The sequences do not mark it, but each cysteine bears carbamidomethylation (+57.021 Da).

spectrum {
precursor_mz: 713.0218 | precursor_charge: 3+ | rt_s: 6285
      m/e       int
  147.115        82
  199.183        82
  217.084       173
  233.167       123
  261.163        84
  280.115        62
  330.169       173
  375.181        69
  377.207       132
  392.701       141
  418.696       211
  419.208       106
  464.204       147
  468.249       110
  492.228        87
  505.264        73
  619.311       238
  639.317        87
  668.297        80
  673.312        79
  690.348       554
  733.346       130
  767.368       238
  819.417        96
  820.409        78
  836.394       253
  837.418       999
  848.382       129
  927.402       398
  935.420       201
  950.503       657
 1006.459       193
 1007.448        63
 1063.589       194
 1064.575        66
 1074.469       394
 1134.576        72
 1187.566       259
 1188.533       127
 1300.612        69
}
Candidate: VPEDPTQCFLLFANQTEK [99%]
Monoisotopic mass: 2136.0198 Da; Mass error: +11.1 ppm; Backbone bonds with an ion: 10 of 17; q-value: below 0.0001; Taxon: Homo sapiens; Neutral mass: 2136.044 Da
Interpreted peaks: 147.115 y1; 233.167 internal-FL-CO; 261.163 internal-FL; 377.207 y3; 505.264 y4; 619.311 y5; 668.297 internal-PEDPTQ; 690.348 y6; 767.368 b7; 837.418 y7; 927.402 b8; 950.503 y8; 1063.589 y9; 1074.469 b9

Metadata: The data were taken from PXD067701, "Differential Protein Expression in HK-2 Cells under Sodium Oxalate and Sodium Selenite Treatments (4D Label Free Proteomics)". The origin of the sample is Homo sapiens. Conditions of this sample: strain: HK-2; material: cells; treatment: sodium oxalate. Cleaved with trypsin. Instrument and fragmentation method: Q Exactive, HCD.